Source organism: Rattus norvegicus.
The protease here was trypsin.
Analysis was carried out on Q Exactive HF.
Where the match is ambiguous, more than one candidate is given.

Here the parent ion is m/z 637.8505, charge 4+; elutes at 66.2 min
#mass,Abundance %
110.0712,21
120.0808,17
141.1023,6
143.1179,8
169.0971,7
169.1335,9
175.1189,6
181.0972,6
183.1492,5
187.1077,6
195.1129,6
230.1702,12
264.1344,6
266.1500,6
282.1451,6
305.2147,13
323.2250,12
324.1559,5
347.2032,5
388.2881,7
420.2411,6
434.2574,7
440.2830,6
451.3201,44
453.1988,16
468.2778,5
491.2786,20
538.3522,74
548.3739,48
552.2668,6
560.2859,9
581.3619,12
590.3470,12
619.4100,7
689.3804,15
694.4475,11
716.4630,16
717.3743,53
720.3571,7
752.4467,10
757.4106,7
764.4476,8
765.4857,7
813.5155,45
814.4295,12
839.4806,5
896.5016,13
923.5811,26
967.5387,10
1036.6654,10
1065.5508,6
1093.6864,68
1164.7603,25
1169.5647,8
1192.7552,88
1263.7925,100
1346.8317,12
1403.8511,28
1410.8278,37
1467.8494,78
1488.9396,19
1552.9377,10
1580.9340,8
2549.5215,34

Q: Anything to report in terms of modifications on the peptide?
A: Yes, record a TMTpro tag on the N-terminus and a TMTpro tag on K19.

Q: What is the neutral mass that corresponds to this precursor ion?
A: It comes to 2547.373 Da, via (m/z − 1.00728) × 4.

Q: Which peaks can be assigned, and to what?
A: [(451.3201, "y1"), (548.3739, "y2"), (619.4100, "y3"), (716.4630, "y4"), (813.5155, "y5"), (434.2574, "b1"), (491.2786, "b2"), (717.3743, "b4"), (814.4295, "b5"), (1169.5647, "b8"), (689.3804, "a4"), (266.1500, "int PAP"), (324.1559, "int PEP"), (453.1988, "int EPPE"), (552.2668, "int PPEEV"), (305.2147, "tag ion")]

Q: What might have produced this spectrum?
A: (tmtpro)-EGPEPPEEVPAPTTPPAPK(tmtpro)
Est. probability: 0.99
Other candidates: none

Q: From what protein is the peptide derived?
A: Protein PRRC2A (Prrc2a, Q6MG48), residues 596 to 614 (shared; other genes: 1).